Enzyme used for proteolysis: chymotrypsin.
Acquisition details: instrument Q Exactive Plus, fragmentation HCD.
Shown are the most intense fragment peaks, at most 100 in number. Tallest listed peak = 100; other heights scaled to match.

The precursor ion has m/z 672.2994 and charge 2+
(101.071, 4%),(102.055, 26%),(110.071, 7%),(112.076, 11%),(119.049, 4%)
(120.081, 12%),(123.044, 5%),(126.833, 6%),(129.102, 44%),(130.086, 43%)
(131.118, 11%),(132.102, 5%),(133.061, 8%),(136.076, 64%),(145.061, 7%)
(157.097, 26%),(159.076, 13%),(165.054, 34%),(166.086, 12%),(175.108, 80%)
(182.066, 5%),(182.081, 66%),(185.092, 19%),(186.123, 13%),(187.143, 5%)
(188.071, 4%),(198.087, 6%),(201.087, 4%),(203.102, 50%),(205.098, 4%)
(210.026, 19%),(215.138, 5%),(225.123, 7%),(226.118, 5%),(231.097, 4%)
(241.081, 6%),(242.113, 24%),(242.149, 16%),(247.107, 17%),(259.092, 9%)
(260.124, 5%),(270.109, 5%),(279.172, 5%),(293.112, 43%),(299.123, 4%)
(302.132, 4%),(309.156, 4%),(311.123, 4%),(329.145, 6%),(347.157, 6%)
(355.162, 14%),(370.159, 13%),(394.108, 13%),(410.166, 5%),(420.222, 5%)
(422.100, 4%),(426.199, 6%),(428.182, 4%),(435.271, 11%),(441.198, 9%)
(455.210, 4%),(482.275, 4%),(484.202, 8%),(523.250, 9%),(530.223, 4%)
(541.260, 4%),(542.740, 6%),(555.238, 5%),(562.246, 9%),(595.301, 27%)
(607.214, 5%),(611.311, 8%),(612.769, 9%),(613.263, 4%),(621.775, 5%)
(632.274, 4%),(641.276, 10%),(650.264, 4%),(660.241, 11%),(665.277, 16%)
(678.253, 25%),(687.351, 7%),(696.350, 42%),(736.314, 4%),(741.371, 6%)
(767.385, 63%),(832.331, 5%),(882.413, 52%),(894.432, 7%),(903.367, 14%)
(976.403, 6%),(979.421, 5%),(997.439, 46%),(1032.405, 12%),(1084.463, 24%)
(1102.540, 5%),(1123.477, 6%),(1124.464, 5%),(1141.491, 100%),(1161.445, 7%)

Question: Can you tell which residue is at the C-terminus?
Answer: Phenylalanine [F].

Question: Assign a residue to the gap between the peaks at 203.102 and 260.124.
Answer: The spacing of 57.022 matches glycine (G), whose residue mass is 57.021.

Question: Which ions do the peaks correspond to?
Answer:
166.086  y(1) +F
279.172  y(2) +L
435.271  y(3) +R
595.301  y(4) +C(+57.02)
696.350  y(5) +T
767.385  y(6) +A
882.413  y(7) +D
997.439  y(8) +D
1084.463  y(9) +S
542.740  y(9)++
1141.491  y(10) +G
621.775  y(11)++ +T
203.102  b(2) +TT
260.124  b(3) +G
347.157  b(4) +S
979.421  y(8)-H2O
1123.477  y(10)-H2O
1124.464  y(10)-NH3
562.246  y(10)-H2O++
612.769  y(11)-H2O++
613.263  y(11)-NH3++
185.092  b(2)-H2O
242.113  b(3)-H2O
329.145  b(4)-H2O
175.108  a(2)
145.061  int(GS)
159.076  int(TG)
120.081  immonium F

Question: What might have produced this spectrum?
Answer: TTGSDDATC(+57.02)RLF (firm, 99%)

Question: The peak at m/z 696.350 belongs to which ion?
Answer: Peak m/z 696.350 -> y(5): the last 5 residues (TCRLF), charge 1+.

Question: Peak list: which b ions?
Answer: b2, b3 and b4.

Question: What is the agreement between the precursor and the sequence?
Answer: With a calculated m/z of 672.2984, the error comes to +1.4 ppm.